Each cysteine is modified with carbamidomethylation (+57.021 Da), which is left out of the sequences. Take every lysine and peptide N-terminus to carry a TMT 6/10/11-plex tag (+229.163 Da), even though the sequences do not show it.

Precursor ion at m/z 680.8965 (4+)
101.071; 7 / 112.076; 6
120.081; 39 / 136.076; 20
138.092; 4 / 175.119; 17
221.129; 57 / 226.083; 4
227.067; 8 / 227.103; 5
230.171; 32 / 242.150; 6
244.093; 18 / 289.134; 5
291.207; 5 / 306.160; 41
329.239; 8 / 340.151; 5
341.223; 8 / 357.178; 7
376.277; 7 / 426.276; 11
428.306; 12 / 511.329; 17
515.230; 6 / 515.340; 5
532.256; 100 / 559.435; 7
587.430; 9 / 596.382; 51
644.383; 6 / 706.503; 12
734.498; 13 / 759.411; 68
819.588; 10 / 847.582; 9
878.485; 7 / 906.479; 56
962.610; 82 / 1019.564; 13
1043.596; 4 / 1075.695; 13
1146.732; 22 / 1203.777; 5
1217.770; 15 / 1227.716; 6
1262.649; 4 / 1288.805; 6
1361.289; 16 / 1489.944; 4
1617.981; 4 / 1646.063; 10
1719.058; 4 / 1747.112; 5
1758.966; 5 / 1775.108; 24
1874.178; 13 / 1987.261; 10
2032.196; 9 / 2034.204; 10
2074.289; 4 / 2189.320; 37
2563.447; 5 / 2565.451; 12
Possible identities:
* KFIDIAAAKEVLSDPEMR (confidence 0.99)
Elemental formula: C114[13C]12H209N26[15N]3O34S; Monoisotopic mass: 2719.5551 Da; Cleavages seen: 16 of 17; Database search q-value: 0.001; Protein match: DnaJ homolog subfamily C member 3 (DNAJC3, Q13217); Position in protein: 438-455; Species: Homo sapiens; Order taken from the database: P15-E16
Fragment assignments: y1 = 175.119 | y2 = 306.160 | y4 = 532.256 | y14 = 1758.966 | b1 = 587.430 | b2 = 734.498 | b3 = 847.582 | b4 = 962.610 | b5 = 1075.695 | b6 = 1146.732 | b7 = 1217.770 | b8 = 1288.805 | b9 = 1646.063 | b10 = 1775.108 | b11 = 1874.178 | b12 = 1987.261 | b13 = 2074.289 | b14 = 2189.320 | y2-NH3 = 289.134 | y4-NH3 = 515.230 | a1 = 559.435 | a2 = 706.503 | a3 = 819.588 | a10 = 1747.112 | PE internal = 227.103 | imm(F) = 120.081 | whole tag = 230.171

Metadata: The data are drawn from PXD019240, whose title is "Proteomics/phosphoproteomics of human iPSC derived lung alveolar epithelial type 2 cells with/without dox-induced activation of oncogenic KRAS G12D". This sample is of Homo sapiens origin. Sample details: strain: iPSC line with NKX2-1 GFP and SFTPC tdTomato reporters; material: iPSC-derived alveolar epithelial type 2 cells; genotype: doxycycline-inducible KRAS G12D in AAVS1; extract: whole proteome; tmt mix: doxycycline vs vehicle. Protease for the digest: trypsin. MS instrument: Q Exactive HF-X. Where isotope peaks gave a fragment's charge, it was converted to its singly charged m/z.